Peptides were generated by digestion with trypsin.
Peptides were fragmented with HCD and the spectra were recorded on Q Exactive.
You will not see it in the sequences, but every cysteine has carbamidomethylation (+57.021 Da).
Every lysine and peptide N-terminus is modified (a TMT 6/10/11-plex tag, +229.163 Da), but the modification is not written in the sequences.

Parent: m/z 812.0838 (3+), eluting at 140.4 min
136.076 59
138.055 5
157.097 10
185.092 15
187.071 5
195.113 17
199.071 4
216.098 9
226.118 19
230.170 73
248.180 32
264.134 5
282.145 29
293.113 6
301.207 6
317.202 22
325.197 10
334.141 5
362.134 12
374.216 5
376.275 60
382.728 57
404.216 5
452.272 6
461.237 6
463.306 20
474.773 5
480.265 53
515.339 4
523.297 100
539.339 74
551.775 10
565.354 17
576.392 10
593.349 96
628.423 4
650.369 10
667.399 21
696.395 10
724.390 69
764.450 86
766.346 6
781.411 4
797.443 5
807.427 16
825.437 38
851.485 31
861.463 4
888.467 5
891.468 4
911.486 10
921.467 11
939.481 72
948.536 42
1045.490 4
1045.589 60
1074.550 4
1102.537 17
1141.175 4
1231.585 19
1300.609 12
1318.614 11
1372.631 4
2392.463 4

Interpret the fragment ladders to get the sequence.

The precursor at m/z 812.0838, charge 3+, has a neutral mass of 2433.230 Da.

y series, C-terminal end first, starting from the mass of water plus a proton (19.018):
y1 376.275: +357.257 = K(+229.16)
y2 539.339: +163.064 = Y
y3 667.399: +128.060 = Q
y4 764.450: +97.051 = P
y5 851.485: +87.035 = S
y6 948.536: +97.051 = P
y7 1045.589: +97.053 = P
Going from the last y ion to the whole peptide (MH+): 1388.65 = a gap, not read here

b ladder, starting at 1.007 for a proton, read from the N-terminus:
b1 317.202: +316.195 = S with the terminal +229.16
b2 480.265: +163.063 = Y
b3 593.349: +113.084 = L/I
b4 724.390: +131.041 = M
b5 825.437: +101.047 = T
b6 939.481: +114.044 = N
b7 1102.537: +163.056 = Y
b8 1231.585: +129.048 = E
b9 1318.614: +87.029 = S

The complement of y 1045.589 lies 71.04 from b 1318.614: A

The assignment is SYLMTNYESAPPSPQYK, and calculation gives its mass as 2433.229 Da. These steps cannot tell L from I.

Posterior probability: 0.99
Assigned peaks: Y immonium 136.076 | internal PS-CO 157.097 | internal PS 185.092 | internal PP 195.113 | internal TN 216.098 | internal PQ 226.118 | whole tag 230.170 | internal PPS-H2O 264.134 | internal PPS 282.145 | internal YE 293.113 | b(1) 317.202 | y(4)-NH3++ 374.216 | y(1) 376.275 | y(4)++ 382.728 | a(2) 452.272 | y(6)++ 474.773 | b(2) 480.265 | y(7)++ 523.297 | y(2) 539.339 | a(3) 565.354 | b(3) 593.349 | y(3)-NH3 650.369 | y(3) 667.399 | a(4) 696.395 | b(4) 724.390 | y(4) 764.450 | a(5) 797.443 | b(5)-H2O 807.427 | b(5) 825.437 | y(5) 851.485 | a(6) 911.486 | b(6) 939.481 | y(6) 948.536 | y(7) 1045.589 | a(7) 1074.550 | b(7) 1102.537 | b(8) 1231.585 | b(9)-H2O 1300.609 | b(9) 1318.614 | b(10)-NH3 1372.631